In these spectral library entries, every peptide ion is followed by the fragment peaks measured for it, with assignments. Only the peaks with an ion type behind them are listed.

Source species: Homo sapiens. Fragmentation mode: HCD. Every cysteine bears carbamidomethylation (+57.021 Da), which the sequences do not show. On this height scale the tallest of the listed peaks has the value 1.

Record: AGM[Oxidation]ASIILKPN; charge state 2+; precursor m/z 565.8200
<peaks>
173.129(0.08) [int SI-CO]
201.125(0.10) [int SI]
205.065(0.08) [int GM[Oxidation]]
212.104(0.08) [y2-H2O]
213.088(0.12) [y2-NH3]
219.081(0.12) [int M[Oxidation]A]
226.155(0.12) [int KP]
227.176(0.15) [int II]
230.114(1.00) [y2]
242.187(0.34) [int LK]
276.102(0.43) [b3]
314.208(0.26) [int SII]
319.144(0.07) [a4]
340.262(0.07) [int IIL]
347.140(0.10) [b4]
358.210(0.39) [y3]
370.175(0.12) [b5-CH4SO]
385.247(0.13) [int ASII]
427.292(0.12) [int SIIL]
471.293(0.17) [y4]
483.260(0.07) [b6-CH4SO]
529.247(0.11) [b6-H2O]
584.379(0.27) [y5]
697.462(0.15) [y6]
784.495(0.11) [y7]
855.529(0.08) [y8]
</peaks>
Assignment confidence: 99%

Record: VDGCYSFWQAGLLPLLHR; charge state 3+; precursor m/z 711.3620
<peaks>
159.092(0.22) [W immonium]
175.119(0.09) [y1]
187.108(0.09) [a2]
215.103(0.11) [b2]
218.060(0.05) [int GC]
272.123(0.04) [b3]
312.176(0.07) [y2]
315.145(0.07) [int WQ]
318.203(0.09) [y5 2+]
333.085(0.06) [int DGC]
374.745(0.03) [y6 2+]
425.259(0.06) [y3]
432.155(0.04) [b4]
538.344(0.05) [y4]
635.398(1.00) [y5]
652.384(0.05) [y11 2+]
748.482(0.25) [y6]
829.319(0.03) [b7]
850.968(0.04) [y14 2+]
861.572(0.11) [y7]
918.587(0.46) [y8]
989.625(0.40) [y9]
1100.664(0.03) [y10-NH3]
1117.683(0.20) [y10]
1271.518(0.05) [b11]
1303.764(0.11) [y11]
1537.860(0.03) [y13]
</peaks>
Assignment confidence: 99%

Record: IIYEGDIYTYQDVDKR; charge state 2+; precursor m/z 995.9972
<peaks>
136.076(0.33) [Y immonium]
175.120(0.28) [y1]
199.181(0.49) [a2]
227.176(0.33) [b2]
249.159(0.03) [int IY-CO]
265.120(0.24) [int YT]
277.156(0.06) [int IY]
285.204(0.03) [y2-H2O]
293.114(0.30) [int YE]
302.099(0.05) [int EGD]
303.215(1.00) [y2]
350.138(0.14) [int YEG]
390.239(0.13) [b3]
406.199(0.04) [int IYE]
465.163(0.27) [int YEGD]
517.312(0.08) [y4]
632.340(0.17) [y5]
691.333(0.08) [b6]
760.397(0.08) [y6]
923.463(0.22) [y7]
1024.514(0.32) [y8]
1187.564(0.44) [y9]
1472.700(0.06) [y12]
</peaks>
Assignment confidence: 99%